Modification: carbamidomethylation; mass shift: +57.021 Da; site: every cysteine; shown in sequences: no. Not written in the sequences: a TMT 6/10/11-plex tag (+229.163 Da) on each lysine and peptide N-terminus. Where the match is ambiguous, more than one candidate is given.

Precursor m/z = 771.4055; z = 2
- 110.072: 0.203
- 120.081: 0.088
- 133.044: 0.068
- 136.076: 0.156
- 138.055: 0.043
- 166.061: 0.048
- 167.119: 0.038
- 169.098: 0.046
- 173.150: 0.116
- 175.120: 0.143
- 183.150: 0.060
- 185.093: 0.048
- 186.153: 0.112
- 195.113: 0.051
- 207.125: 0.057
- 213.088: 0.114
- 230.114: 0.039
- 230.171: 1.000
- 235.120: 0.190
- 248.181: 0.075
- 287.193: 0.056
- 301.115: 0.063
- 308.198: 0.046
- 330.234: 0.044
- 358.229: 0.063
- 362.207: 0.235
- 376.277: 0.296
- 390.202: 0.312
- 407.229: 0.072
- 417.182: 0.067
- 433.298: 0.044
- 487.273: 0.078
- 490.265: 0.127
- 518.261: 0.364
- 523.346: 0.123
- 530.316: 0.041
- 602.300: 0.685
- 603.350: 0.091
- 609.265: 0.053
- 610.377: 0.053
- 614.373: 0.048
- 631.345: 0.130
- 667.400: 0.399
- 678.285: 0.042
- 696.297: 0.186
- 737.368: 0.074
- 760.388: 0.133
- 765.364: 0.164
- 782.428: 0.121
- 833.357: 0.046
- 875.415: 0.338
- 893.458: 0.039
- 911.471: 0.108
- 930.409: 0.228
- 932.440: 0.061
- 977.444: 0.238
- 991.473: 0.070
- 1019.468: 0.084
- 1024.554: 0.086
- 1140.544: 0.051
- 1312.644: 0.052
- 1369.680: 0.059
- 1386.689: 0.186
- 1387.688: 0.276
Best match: CQLEN[Deamidated]GSFK - 0.99
Modified residues: deamidation on N5 | Molecular formula: C61[13C]8H110N14[15N]2O21S | Calculated mass: 1540.7961 Da | Intensity explained: 49% | Source protein: Complement C5 (C5, P06684) | Position in protein: 1115-1123 | Precursor neutral mass: 1540.796 Da | Order not fixed by the main ion series: none
Fragment assignments:
- 110.072: 0.203 [none]
- 120.081: 0.088 [Imm-F]
- 133.044: 0.068 [Imm-C(cam)]
- 136.076: 0.156 [none]
- 138.055: 0.043 [none]
- 166.061: 0.048 [none]
- 167.119: 0.038 [none]
- 169.098: 0.046 [none]
- 173.150: 0.116 [none]
- 175.120: 0.143 [none]
- 183.150: 0.060 [none]
- 185.093: 0.048 [none]
- 186.153: 0.112 [none]
- 195.113: 0.051 [none]
- 207.125: 0.057 [none]
- 213.088: 0.114 [none]
- 230.114: 0.039 [none]
- 230.171: 1.000 [tag ion]
- 235.120: 0.190 [none]
- 248.181: 0.075 [none]
- 287.193: 0.056 [none]
- 301.115: 0.063 [none]
- 308.198: 0.046 [none]
- 330.234: 0.044 [none]
- 358.229: 0.063 [none]
- 362.207: 0.235 [a1]
- 376.277: 0.296 [y1]
- 390.202: 0.312 [b1]
- 407.229: 0.072 [none]
- 417.182: 0.067 [none]
- 433.298: 0.044 [none]
- 487.273: 0.078 [none]
- 490.265: 0.127 [a2]
- 518.261: 0.364 [b2]
- 523.346: 0.123 [y2]
- 530.316: 0.041 [none]
- 602.300: 0.685 [none]
- 603.350: 0.091 [a3]
- 609.265: 0.053 [none]
- 610.377: 0.053 [y3]
- 614.373: 0.048 [none]
- 631.345: 0.130 [b3]
- 667.400: 0.399 [y4]
- 678.285: 0.042 [none]
- 696.297: 0.186 [none]
- 737.368: 0.074 [none]
- 760.388: 0.133 [b4]
- 765.364: 0.164 [none]
- 782.428: 0.121 [y5]
- 833.357: 0.046 [none]
- 875.415: 0.338 [b5]
- 893.458: 0.039 [y6-H2O]
- 911.471: 0.108 [y6]
- 930.409: 0.228 [none]
- 932.440: 0.061 [b6]
- 977.444: 0.238 [none]
- 991.473: 0.070 [a7]
- 1019.468: 0.084 [b7]
- 1024.554: 0.086 [y7]
- 1140.544: 0.051 [none]
- 1312.644: 0.052 [none]
- 1369.680: 0.059 [none]
- 1386.689: 0.186 [none]
- 1387.688: 0.276 [none]

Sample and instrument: Organism(s): Mus musculus. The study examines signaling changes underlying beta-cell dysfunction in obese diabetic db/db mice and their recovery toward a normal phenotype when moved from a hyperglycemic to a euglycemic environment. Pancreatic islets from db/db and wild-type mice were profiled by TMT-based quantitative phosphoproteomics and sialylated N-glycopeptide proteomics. The sample: strain: C57BL/6J; material: pancreatic islets.